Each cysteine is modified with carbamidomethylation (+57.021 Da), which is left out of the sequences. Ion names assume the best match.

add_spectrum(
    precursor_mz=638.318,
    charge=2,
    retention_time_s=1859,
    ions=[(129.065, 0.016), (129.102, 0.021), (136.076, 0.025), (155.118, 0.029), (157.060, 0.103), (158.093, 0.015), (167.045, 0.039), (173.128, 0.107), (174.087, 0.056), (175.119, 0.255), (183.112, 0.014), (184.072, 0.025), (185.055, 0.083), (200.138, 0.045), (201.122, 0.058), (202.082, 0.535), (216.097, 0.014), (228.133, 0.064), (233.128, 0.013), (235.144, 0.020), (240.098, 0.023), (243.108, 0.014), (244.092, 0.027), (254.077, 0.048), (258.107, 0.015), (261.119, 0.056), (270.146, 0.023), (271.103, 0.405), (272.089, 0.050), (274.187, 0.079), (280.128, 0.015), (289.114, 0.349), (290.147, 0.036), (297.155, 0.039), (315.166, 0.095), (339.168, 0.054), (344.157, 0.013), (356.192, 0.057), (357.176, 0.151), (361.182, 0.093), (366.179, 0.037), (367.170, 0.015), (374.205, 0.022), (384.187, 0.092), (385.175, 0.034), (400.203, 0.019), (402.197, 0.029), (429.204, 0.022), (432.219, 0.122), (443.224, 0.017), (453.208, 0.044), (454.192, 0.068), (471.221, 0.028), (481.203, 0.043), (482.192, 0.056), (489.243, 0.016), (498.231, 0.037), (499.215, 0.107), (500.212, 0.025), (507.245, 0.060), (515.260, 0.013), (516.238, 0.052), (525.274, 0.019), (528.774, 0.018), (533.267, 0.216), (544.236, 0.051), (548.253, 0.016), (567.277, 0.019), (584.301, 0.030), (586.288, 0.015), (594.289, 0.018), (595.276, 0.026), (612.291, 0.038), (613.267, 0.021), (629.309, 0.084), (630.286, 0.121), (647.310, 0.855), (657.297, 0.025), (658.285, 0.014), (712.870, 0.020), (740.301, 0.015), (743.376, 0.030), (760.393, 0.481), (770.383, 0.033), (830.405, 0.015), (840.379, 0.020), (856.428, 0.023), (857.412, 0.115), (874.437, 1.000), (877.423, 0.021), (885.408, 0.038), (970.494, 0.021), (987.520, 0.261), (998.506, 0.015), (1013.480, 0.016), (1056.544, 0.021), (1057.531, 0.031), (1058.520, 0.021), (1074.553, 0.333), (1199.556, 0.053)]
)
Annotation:
y1: 175.119
y2: 290.147
y3: 361.182
y4: 432.219
y5: 533.267
y6: 647.310
y7: 760.393
y8: 874.437
y9: 987.520
y10: 1074.553
b2: 202.082
b3: 289.114
b4: 402.197
b5: 516.238
y1-17: 158.093
y3-17: 344.157
y5-18: 515.260
y6-17: 630.286
y8-18: 856.428
y8-17: 857.412
y8-17(2+): 429.204
y9-17: 970.494
y10-18: 1056.544
y10-17: 1057.531
y10-18(2+): 528.774
y11-17(2+): 586.288
b2-18: 184.072
b2-17: 185.055
b3-18: 271.103
b3-17: 272.089
b4-18: 384.187
b4-17: 385.175
b5-18: 498.231
b5-17: 499.215
a2: 174.087
a3: 261.119
a4: 374.205
precursor-18(2+): 629.309
internal-SL-28: 173.128
internal-SL-18: 183.112
internal-LN-28: 200.138
internal-SL: 201.122
internal-NT: 216.097
internal-LN: 228.133
internal-AAD: 258.107
internal-NSL-18: 297.155
internal-NSL: 315.166
internal-NINT: 443.224
Call: SNSLNINTAADR
Conf.: firm
Alternatives: none found
Theoretical neutral mass: 1274.6215 Da
Matched intensity: 79%
Bonds covered: 10 of 11
From protein: Ig-like domain-containing protein (LOC127359606, A0A8P4FVP1)
Residues: 230-241
Observed mass: 1274.621 Da

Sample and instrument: Organism of origin: Dicentrarchus labrax. Digestion was done with trypsin. The data come from Orbitrap Exploris 480.